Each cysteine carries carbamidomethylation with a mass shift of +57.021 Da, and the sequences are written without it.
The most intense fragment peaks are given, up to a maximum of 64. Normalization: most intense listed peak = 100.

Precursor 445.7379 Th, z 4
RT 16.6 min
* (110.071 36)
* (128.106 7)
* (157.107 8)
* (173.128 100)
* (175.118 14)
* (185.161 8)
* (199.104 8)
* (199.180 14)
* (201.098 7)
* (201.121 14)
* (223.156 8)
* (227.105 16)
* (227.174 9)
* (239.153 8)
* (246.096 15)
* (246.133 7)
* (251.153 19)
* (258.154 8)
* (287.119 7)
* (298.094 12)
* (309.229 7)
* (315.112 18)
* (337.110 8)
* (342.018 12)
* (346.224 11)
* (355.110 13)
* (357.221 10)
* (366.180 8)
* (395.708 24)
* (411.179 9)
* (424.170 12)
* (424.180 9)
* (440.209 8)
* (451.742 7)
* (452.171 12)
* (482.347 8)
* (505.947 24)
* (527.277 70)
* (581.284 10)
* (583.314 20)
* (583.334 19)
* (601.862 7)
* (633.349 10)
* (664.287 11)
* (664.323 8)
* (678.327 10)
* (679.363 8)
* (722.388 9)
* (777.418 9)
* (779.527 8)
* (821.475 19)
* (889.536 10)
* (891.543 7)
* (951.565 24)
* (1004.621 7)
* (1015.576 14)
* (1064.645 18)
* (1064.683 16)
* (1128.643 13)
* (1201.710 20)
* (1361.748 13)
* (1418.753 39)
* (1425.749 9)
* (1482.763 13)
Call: SLPGCHLLVRPEVM[Oxidation]R (confidence 99%)
PTMs: oxidation on M14; Chemical formula: C76H130N24O21S2; Error: -3.3 ppm; Share of listed intensity explained: 59%; Bond coverage: 8 of 14; Precursor neutral mass: 1778.922 Da
Fragment matches:
* (110.071 36) Imm-H
* (128.106 7) none
* (157.107 8) y_1-H2O
* (173.128 100) a_2
* (175.118 14) y_1
* (185.161 8) none
* (199.104 8) none
* (199.180 14) none
* (201.098 7) none
* (201.121 14) b_2
* (223.156 8) none
* (227.105 16) none
* (227.174 9) none
* (239.153 8) none
* (246.096 15) none
* (246.133 7) none
* (251.153 19) none
* (258.154 8) y_2-CH4SO
* (287.119 7) none
* (298.094 12) none
* (309.229 7) none
* (315.112 18) int(PGC)
* (337.110 8) none
* (342.018 12) none
* (346.224 11) none
* (355.110 13) int(GCH)
* (357.221 10) y_3-CH4SO
* (366.180 8) none
* (395.708 24) y_13++++
* (411.179 9) int(CHL)
* (424.170 12) none
* (424.180 9) none
* (440.209 8) none
* (451.742 7) y_7++
* (452.171 12) int(PGCH)
* (482.347 8) int(LLVR)
* (505.947 24) none
* (527.277 70) y_13+++
* (581.284 10) none
* (583.314 20) y_5-CH4SO
* (583.334 19) none
* (601.862 7) none
* (633.349 10) y_10++
* (664.287 11) none
* (664.323 8) none
* (678.327 10) int(PGCHLL)
* (679.363 8) none
* (722.388 9) none
* (777.418 9) none
* (779.527 8) none
* (821.475 19) none
* (889.536 10) none
* (891.543 7) none
* (951.565 24) y_8-CH4SO
* (1004.621 7) none
* (1015.576 14) y_8
* (1064.645 18) y_9-CH4SO
* (1064.683 16) none
* (1128.643 13) y_9
* (1201.710 20) y_10-CH4SO
* (1361.748 13) y_11-CH4SO
* (1418.753 39) y_12-CH4SO
* (1425.749 9) y_11
* (1482.763 13) y_12

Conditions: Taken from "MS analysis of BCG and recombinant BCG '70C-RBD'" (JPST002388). Sample details: organism: Mycobacterium bovis BCG; medium: Sauton medium; extract: SDS-PAGE gel band, in-gel trypsin digest. Proteins were proteolysed with trypsin. The instrument was TripleTOF 5600.